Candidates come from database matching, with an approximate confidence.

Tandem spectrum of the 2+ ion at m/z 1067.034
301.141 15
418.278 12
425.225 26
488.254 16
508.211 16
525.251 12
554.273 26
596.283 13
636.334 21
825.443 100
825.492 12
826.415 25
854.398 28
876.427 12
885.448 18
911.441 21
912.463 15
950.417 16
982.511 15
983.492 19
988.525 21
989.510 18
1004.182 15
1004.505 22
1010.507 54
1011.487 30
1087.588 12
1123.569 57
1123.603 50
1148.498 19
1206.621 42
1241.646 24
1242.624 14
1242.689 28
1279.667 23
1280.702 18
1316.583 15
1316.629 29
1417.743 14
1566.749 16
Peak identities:
| m/z | ion |
|---|---|
| 554.273 | b5 |
| 636.334 | y6 |
| 854.398 | b7 |
| 911.441 | b8 |
| 1010.507 | b9 |
| 1123.569 | y10 |
| 1206.621 | b11 |
| 1279.667 | y12 |
| 1566.749 | b14-H2O |
Candidate: [Gln->pyro-Glu]-QSLLEYHGVPVYQSMASLK (confidence 90%)
Modifications: cyclisation to pyroglutamate on the N-terminus; Formula: C97H149N23O29S; Monoisotopic mass: 2132.0612 Da; Backbone bonds with an ion: 6 of 18; Residues whose order the peaks leave open: Q1-E5, Y6-H7, P10-V11, Y12-Q13, S14-K19

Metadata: The sample was digested using trypsin. Instrument used: TripleTOF 5600.